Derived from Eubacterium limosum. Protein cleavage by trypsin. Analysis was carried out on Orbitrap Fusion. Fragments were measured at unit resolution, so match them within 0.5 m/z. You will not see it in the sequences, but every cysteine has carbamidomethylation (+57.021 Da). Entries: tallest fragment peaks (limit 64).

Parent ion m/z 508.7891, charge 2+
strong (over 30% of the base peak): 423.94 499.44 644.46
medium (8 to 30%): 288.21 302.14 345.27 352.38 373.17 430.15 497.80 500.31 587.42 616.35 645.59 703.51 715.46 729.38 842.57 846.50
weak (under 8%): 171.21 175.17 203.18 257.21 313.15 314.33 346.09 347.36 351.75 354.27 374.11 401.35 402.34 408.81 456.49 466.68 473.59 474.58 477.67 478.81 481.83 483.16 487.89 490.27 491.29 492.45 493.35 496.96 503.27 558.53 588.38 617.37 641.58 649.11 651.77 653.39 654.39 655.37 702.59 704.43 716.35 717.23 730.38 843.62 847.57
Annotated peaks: 175.17 -> y1, 288.21 -> y2, 401.35 -> y3, 587.42 -> y4, 644.46 -> y5, 715.46 -> y6, 846.50 -> y7, 423.94 -> y7 2+, 171.21 -> b2, 302.14 -> b3, 373.17 -> b4, 430.15 -> b5, 616.35 -> b6, 729.38 -> b7, 842.57 -> b8, 345.27 -> a4, 499.44 -> precursor-H2O 2+, 374.11 -> b4 13C, 588.38 -> y4 13C, 617.37 -> b6 13C, 645.59 -> y5 13C, 716.35 -> y6 13C, 730.38 -> b7 13C, 843.62 -> b8 13C, 847.57 -> y7 13C
Candidate: GLMAGWIIR - 99%
Mods: none; Elemental formula: C47H77N13O10S; Intensity explained: 69%; Cleavages seen: 7 of 8; Observed mass: 1015.564 Da; Order not fixed by the main ion series: G1-L2